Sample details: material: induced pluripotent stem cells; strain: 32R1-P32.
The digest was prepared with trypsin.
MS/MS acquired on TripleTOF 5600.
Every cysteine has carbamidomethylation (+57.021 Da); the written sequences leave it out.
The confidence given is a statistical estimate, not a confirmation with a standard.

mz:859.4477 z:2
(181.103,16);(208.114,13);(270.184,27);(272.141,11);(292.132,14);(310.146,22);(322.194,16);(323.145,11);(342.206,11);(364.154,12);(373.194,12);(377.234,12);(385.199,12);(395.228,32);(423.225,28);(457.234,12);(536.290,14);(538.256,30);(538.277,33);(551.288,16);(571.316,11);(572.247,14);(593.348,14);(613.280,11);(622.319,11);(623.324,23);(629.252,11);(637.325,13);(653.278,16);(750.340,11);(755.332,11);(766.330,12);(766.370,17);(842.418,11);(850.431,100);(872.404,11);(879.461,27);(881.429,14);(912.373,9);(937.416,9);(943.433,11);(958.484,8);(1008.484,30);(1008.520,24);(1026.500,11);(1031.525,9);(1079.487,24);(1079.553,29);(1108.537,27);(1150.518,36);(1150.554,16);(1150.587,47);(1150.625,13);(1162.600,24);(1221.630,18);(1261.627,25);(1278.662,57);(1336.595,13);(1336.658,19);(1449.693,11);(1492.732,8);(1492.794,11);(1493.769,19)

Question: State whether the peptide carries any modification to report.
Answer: None to report.

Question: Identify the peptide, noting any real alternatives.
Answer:
1. QPTLQAAELIDSEFR [99%]

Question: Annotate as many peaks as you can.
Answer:
538.256	y4
653.278	y5 +D
766.370	y6 +I
879.461	y7 +L
1008.484	y8 +E
1079.553	y9 +A
1150.587	y10 +A
1492.794	y13 +TLQ
1261.627	y11-NH3
310.146	b3-NH3
423.225	b4-NH3
551.288	b5-NH3
622.319	b6-NH3
1162.600	b11-H2O
850.431	parent-H2O++

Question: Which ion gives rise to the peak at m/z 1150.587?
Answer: At m/z 1150.587: y10, corresponding to the last 10 residues (AAELIDSEFR), charge 1+.

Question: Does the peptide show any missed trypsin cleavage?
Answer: None present.

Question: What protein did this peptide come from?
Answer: TATA-binding protein-associated factor 172 (BTAF1, O14981), residues 187 to 201.